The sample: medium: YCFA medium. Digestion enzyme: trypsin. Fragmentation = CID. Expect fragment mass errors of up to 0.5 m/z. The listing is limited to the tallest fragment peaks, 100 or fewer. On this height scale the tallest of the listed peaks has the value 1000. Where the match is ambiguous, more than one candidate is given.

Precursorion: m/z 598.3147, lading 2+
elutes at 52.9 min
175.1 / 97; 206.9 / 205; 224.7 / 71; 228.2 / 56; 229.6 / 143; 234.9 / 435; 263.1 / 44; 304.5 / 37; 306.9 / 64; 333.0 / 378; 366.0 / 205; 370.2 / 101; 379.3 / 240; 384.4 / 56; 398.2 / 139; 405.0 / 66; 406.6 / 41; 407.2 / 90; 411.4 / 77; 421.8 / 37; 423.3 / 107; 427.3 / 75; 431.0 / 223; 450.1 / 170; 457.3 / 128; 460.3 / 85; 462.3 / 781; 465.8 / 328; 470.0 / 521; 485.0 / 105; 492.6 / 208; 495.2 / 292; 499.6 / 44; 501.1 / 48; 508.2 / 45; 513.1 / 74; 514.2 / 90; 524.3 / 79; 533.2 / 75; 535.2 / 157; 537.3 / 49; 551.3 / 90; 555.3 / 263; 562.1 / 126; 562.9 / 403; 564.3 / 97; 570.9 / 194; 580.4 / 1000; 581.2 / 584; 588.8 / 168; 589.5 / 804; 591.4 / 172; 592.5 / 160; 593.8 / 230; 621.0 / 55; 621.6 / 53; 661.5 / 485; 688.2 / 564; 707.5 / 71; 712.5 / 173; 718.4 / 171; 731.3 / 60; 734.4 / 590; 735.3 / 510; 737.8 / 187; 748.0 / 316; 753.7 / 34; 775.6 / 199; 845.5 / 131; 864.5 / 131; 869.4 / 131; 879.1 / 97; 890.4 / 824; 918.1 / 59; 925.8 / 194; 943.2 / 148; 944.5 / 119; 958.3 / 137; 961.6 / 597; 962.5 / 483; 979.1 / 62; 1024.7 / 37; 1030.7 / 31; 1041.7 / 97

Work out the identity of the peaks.
* 333.0 = y3 +VSK
* 462.3 = y4 +E
* 688.2 = y6 +LL
* 775.6 = y7 +S
* 890.4 = y8 +D
* 961.6 = y9 +A
* 562.9 = y10++ +Y
* 234.9 = b2 +AY
* 508.2 = b5 +ADS
* 734.4 = b7 +LL
* 845.5 = b8-H2O
* 206.9 = a2
* 944.5 = b9-H2O or y9-NH3
* 589.5 = p-H2O++

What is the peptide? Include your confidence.
* AYADSLLEVSK | 0.99

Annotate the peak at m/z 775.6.
m/z 775.6 corresponds to y7, i.e. the last 7 residues (SLLEVSK), charge 1+.

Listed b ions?
b2, b5 and b7.

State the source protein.
Endoglucanase (SAMN02745229_00776, A0A1M5UXA3, Butyrivibrio fibrisolvens), residues 266 to 276.